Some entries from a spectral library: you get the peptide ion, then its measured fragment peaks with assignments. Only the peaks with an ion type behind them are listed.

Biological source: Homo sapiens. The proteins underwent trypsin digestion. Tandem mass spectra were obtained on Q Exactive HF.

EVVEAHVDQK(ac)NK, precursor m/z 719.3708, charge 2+
110.0715 33 immonium H
126.0912 31 immonium K(ac)-NH3
129.1020 49 y1-H2O
201.1228 100 a2
229.1180 96 b2
261.1544 22 y2
310.1743 25 b3-H2O
431.2561 23 y3
555.7842 21 y9 2+
559.3205 21 y4
665.3211 24 b6
674.3509 43 y5
773.4097 51 y6
910.4772 36 y7
981.5005 46 y8
1110.5551 33 y9
Reliability: 99%

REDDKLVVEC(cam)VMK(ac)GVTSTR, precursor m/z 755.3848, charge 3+
175.1182 23 y1
363.1953 18 y3
370.1873 21 b6-H2O 2+
428.7235 28 b7 2+
516.2040 35 b4
563.3137 17 y5
620.3342 100 y6
622.7994 23 b10 2+
644.2979 16 b5
790.4443 46 y7
828.4555 18 a7
856.4517 30 b7
921.4792 53 y8
1180.5841 25 y10
1309.6119 24 y11
Reliability: 99%

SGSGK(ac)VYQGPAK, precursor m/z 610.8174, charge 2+
117.0662 16 a2
126.0914 100 immonium K(ac)-NH3
129.1023 20 y1-H2O
145.0612 29 b2
147.1129 13 y1
214.0833 14 b3-H2O
271.1048 11 b4-H2O
297.1555 13 SGK(ac)-H2O internal
315.1651 28 SGK(ac) internal
315.2039 27 y3
372.2257 69 y4
459.2206 14 b5
483.2603 25 y5-NH3
500.2837 22 y5
663.3469 79 y6
762.4113 79 y7
989.5508 13 y9
Reliability: 99%

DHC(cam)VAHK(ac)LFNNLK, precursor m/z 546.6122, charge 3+
120.0809 49 immonium F
126.0914 100 immonium K(ac)-NH3
129.1021 70 y1-H2O
130.0864 47 y1-NH3
147.1127 31 y1
225.0976 36 a2
253.0929 92 b2
413.1200 28 b3
445.7000 35 b7 2+
502.2419 31 b8 2+
512.1891 31 b4
Reliability: 99%